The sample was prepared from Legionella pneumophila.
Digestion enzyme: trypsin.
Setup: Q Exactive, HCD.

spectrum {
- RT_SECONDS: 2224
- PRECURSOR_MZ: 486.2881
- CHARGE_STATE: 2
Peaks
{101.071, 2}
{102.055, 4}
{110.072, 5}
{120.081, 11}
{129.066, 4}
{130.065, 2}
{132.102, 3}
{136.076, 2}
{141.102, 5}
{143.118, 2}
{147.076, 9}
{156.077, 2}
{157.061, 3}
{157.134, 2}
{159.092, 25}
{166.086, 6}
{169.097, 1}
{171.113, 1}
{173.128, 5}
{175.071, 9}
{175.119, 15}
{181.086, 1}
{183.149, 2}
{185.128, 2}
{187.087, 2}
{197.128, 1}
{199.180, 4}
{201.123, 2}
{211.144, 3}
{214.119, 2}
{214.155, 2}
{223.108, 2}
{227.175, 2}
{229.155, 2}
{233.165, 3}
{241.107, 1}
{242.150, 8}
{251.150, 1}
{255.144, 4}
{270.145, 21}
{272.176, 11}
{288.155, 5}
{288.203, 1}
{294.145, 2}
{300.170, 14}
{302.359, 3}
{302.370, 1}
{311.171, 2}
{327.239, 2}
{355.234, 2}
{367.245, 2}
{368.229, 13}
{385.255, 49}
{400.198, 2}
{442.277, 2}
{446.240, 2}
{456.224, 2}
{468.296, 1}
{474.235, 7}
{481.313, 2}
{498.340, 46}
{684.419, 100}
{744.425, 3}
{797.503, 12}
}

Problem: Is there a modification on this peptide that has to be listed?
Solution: No.

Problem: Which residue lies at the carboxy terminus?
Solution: Residue: arginine (R).

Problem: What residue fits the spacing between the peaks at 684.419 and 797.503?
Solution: Taking the difference yields 113.084, in agreement with leucine or isoleucine (L/I), residue mass 113.084.

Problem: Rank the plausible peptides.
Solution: SSIWIPLR (99%)

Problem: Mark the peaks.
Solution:
147.076	a2
157.061	b2-H2O
159.092	immonium W
173.128	internal SI-CO
175.071	b2
175.119	y1
183.149	internal IP-CO
201.123	internal SI
211.144	internal IP
270.145	b3-H2O
272.176	internal IW-CO
288.155	b3
288.203	y2
300.170	internal IW
367.245	y3-H2O
368.229	y3-NH3
385.255	y3
446.240	a4
456.224	b4-H2O
474.235	b4
481.313	y4-NH3
498.340	y4
684.419	y5
797.503	y6